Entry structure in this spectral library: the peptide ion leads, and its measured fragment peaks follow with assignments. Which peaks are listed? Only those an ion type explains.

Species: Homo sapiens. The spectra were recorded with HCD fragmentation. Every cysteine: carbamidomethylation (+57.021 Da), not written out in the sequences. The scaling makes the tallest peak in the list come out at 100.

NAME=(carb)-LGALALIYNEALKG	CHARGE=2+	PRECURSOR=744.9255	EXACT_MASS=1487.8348
Peak m/z,int %,label
129.102,32,a_1+
157.097,10,b_1+
185.129,5,internal AL
204.134,18,y_2+
214.119,69,b_2+
242.149,11,internal GAL
242.186,5,internal LK
244.093,5,internal NE
257.161,10,a_3+
285.156,100,b_3+
298.212,4,internal LAL
313.187,7,internal GALA
315.128,10,internal NEA
317.219,7,y_3+
388.256,8,y_4+
398.239,63,b_4+
407.154,4,internal YNE
428.214,7,internal NEAL
469.277,64,b_5+
478.194,9,internal YNEA
517.300,5,y_5+
582.360,17,b_6+
631.339,12,y_6+
695.445,4,b_7+
794.404,32,y_7+
907.485,29,y_8+
1020.571,25,y_9+
1091.609,26,y_10+
1204.696,10,y_11+
Estimated confidence: 99%

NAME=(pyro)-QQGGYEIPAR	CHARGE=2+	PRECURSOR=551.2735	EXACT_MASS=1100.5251
Peak m/z,int %,label
136.077,24,Imm-Y
175.120,19,y_1+
212.104,3,a_2+
240.099,21,b_2+
293.115,13,internal YE
297.121,24,b_3+
326.148,9,a_4+
326.184,8,y_3-NH3+
343.211,100,y_3+
350.138,3,internal GYE
354.143,40,b_4+
407.159,7,internal GGYE
456.296,40,y_4+
489.212,24,a_5+
517.209,18,b_5+
567.329,7,y_5-H2O+
585.340,60,y_5+
646.255,3,b_6+
748.402,16,y_6+
805.425,10,y_7+
862.444,21,y_8+
Estimated confidence: 99%